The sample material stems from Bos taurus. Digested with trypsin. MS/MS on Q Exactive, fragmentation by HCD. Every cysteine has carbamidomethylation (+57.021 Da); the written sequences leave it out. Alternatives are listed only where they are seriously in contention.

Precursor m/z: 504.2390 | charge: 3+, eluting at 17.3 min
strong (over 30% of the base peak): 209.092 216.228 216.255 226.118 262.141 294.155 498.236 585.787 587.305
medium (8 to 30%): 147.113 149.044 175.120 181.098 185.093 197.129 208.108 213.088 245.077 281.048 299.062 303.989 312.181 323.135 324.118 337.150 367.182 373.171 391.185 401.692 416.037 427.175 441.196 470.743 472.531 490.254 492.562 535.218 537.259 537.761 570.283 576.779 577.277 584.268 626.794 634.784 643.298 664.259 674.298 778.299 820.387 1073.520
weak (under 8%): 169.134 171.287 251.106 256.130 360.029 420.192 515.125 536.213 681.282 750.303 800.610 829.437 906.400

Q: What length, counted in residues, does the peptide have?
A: Number of residues: 13.

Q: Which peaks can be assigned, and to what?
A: 147.11 (y1) | 169.13 (internal-PV-CO) | 185.09 (internal-PD-CO) | 197.13 (internal-PV) | 208.11 (b2-H2O) | 209.09 (b2-NH3) | 213.09 (internal-PD) | 226.12 (b2) | 245.08 (internal-DE) | 262.14 (y2) | 294.16 (y5++) | 323.14 (b3-H2O) | 324.12 (b3-NH3) | 373.17 (y3-H2O) | 391.19 (y3) | 420.19 (b4-H2O) | 441.20 (internal-PVED) | 470.74 (y8-H2O++) | 490.25 (y4) | 498.24 (precursor-H2O+++) | 535.22 (b5-H2O) | 537.26 (y9++) | 537.76 (y9++ iso1) | 570.28 (y5-NH3) | 576.78 (y10-H2O++) | 577.28 (y10-NH3++) | 584.27 (internal-PDENK) | 585.79 (y10++) | 587.31 (y5) | 634.78 (y11-NH3++) | 643.30 (y11++) | 664.26 (b6-H2O) | 674.30 (b12-NH3++) | 778.30 (b7-H2O) | 829.44 (y7) | 906.40 (b8-H2O) | 1073.52 (y9)

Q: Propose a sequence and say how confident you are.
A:
1. QPDPDENKPVEDK (99%)

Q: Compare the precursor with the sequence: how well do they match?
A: The error is +0.3 ppm, given a calculated m/z of 504.2388.